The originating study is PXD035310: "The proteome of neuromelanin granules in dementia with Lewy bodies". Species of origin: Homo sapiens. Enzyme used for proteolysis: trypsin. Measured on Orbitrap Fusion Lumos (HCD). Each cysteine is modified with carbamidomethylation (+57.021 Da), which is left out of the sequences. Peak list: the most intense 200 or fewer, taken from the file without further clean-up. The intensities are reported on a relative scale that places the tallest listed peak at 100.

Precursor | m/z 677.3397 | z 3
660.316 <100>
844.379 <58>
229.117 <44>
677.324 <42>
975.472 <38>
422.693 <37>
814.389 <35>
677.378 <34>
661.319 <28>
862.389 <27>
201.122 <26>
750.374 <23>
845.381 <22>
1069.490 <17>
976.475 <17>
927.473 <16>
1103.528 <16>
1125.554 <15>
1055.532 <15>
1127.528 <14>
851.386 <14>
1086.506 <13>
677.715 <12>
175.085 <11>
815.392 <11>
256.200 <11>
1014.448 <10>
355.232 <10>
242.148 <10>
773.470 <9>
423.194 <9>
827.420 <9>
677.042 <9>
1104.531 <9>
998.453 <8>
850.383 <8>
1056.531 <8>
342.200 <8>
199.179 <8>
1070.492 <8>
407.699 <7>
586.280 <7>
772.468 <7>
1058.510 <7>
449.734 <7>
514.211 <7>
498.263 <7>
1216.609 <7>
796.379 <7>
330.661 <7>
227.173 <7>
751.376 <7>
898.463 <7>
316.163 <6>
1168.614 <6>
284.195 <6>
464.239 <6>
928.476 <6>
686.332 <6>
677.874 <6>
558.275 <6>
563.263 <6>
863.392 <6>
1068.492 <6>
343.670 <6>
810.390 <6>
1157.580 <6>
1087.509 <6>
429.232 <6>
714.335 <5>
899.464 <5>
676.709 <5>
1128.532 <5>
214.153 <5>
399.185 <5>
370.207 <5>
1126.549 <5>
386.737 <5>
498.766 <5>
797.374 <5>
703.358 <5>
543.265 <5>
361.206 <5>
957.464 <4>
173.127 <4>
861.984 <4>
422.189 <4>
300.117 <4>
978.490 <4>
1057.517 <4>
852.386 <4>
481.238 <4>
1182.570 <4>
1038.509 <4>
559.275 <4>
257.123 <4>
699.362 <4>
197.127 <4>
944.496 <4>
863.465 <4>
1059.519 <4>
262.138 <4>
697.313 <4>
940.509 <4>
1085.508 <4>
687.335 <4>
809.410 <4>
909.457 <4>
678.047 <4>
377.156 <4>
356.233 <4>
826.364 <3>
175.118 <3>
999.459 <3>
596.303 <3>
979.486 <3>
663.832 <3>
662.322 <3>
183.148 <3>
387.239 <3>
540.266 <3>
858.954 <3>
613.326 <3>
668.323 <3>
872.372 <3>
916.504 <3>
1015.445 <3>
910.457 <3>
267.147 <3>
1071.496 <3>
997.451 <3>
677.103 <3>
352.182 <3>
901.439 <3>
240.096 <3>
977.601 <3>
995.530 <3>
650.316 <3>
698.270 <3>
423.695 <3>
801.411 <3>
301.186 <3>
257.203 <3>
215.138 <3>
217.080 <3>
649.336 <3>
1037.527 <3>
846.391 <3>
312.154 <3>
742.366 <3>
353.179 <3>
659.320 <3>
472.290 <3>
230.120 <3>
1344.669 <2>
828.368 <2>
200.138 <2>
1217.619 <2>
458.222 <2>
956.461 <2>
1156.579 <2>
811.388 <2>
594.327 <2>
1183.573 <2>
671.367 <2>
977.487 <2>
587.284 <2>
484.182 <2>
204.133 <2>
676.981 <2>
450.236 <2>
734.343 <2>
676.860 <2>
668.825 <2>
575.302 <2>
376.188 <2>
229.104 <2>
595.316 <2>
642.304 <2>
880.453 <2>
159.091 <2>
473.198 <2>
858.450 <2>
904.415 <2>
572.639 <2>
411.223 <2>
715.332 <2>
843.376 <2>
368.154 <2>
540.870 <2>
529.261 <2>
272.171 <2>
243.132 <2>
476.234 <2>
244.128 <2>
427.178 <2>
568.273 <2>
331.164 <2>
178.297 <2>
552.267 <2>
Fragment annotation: 262.138 (y2 +DK); 361.206 (y3 +V); 476.234 (y4 +D); 563.263 (y5 +S); 660.316 (y6 +P); 330.661 (y6++); 862.389 (y7 +W[Oxidation]); 975.472 (y8 +L); 1103.528 (y9 +Q); 552.267 (y9++); 1216.609 (y10 +L); 1344.669 (y11 +Q); 901.439 (y15++); 229.117 (b2 +VE); 342.200 (b3 +L); 429.232 (b4 +S); 558.275 (b5 +E); 686.332 (b6 +Q); 814.389 (b7 +Q); 927.473 (b8 +L); 1055.532 (b9 +Q); 1168.614 (b10 +L); 244.128 (y2-H2O); 458.222 (y4-H2O); 642.304 (y6-H2O); 844.379 (y7-H2O); 422.693 (y7-H2O++); 957.464 (y8-H2O); 1086.506 (y9-NH3); 543.265 (y9-H2O++); 663.832 (y11-H2O++); 411.223 (b4-H2O); 540.266 (b5-H2O); 668.323 (b6-H2O); 796.379 (b7-H2O); 909.457 (b8-H2O); 1037.527 (b9-H2O); 1038.509 (b9-NH3); 201.122 (a2); 214.153 (QL-CO internal); 215.138 (EL-CO internal); 217.080 (SE internal); 242.148 (QL internal); 243.132 (EL internal); 257.123 (QQ internal); 300.117 (PSD internal); 316.163 (LW[Oxidation] internal); 355.232 (LQL internal); 370.207 (QQL internal); 399.185 (PSDV internal); 473.198 (SEQQ internal); 498.263 (QQLQ internal); 514.211 (PSDVD internal); 159.091 (imm(W)); 230.120 (b2 13C); 331.164 (y6++ 13C); 356.233 (LQL internal 13C); 423.194 (y7-H2O++ 13C); 423.695 (y7-H2O++ 13C2); 559.275 (b5 13C); 661.319 (y6 13C); 662.322 (y6 13C2); 687.335 (b6 13C); 815.392 (b7 13C); 845.381 (y7-H2O 13C); 846.391 (y7-H2O 13C2); 863.392 (y7 13C); 910.457 (b8-H2O 13C); 928.476 (b8 13C); 976.475 (y8 13C); 977.487 (y8 13C2); 1056.531 (b9 13C); 1087.509 (y9-NH3 13C); 1104.531 (y9 13C); 1217.619 (y10 13C)
Likeliest peptide: VELSEQQLQLW[Oxidation]PSDVDK
Match confidence: fairly high, 90%
Alternatives: none
Modifications: oxidation on W11 | Formula: C89H140N22O32 | Calculated mass: 2029.0004 Da | Bonds covered: 14 of 16 | Protein: 2',3'-cyclic-nucleotide 3'-phosphodiesterase (CNP, P09543) | Location: 300-316 | Protein's organism: Homo sapiens | Stretches of unproven order: V1-E2, D16-K17